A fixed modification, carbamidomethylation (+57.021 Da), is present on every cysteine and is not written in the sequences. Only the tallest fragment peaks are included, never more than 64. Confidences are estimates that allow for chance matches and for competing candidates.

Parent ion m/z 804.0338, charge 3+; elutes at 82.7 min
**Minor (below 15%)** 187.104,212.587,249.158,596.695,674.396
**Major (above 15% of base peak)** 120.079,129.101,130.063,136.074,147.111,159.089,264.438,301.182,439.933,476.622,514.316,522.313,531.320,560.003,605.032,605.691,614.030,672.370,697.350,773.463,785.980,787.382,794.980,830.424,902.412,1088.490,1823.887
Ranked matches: {"YLDELTLNDNMWDDGNSLGPK": "90%"}
PTMs: none
Formula: C104H156N26O38S
Monoisotopic mass: 2409.0795 Da
Observed mass: 2409.080 Da
Order taken from the database: Y1-M11, G15-L18, G19-P20
Peaks accounted for:
129.101,y1-H2O
136.074,imm. Y
147.111,y1
159.089,imm. W
249.158,a2
301.182,y3
672.370,y7
787.382,y8
830.424,b7-H2O
902.412,y9
1088.490,y10

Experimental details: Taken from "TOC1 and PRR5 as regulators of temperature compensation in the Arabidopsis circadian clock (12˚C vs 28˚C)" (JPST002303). In terms of species, the sample is from Arabidopsis thaliana. Cleavage enzyme: trypsin. The fragmentation method was HCD, and the measurements were made on Orbitrap Exploris 480.